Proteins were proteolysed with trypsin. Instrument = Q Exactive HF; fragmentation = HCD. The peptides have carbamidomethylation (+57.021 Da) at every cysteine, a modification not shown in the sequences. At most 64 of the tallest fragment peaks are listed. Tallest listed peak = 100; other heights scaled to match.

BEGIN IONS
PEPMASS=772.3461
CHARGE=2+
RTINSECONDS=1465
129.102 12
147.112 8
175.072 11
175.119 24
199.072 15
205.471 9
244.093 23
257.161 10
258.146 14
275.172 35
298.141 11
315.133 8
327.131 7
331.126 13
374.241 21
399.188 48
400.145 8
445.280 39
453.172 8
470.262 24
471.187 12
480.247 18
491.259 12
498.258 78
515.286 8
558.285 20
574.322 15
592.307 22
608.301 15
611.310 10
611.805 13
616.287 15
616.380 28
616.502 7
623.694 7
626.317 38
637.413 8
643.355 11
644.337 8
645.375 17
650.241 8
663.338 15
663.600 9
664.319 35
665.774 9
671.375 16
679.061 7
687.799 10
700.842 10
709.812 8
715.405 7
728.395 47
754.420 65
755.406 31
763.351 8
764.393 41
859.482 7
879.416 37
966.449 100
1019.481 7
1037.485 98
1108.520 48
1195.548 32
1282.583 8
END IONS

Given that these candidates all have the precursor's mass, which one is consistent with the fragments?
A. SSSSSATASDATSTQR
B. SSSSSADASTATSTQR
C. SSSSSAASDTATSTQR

Option C, SSSSSAASDTATSTQR.

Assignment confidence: 99%
Matched peaks: 966.449 [y9]; 1037.485 [y10]; 1108.520 [y11]; 764.393 [y7]; 879.416 [y8]; 1195.548 [y12]; 175.119 [y1]; 244.093 [b3-H2O]; 592.307 [y5]; 663.338 [y6]; 331.126 [b4-H2O]; 491.259 [y4]; 175.072 [b2]; 1282.583 [y13]; 763.351 [parent-H2O^2]; 1019.481 [y10-H2O]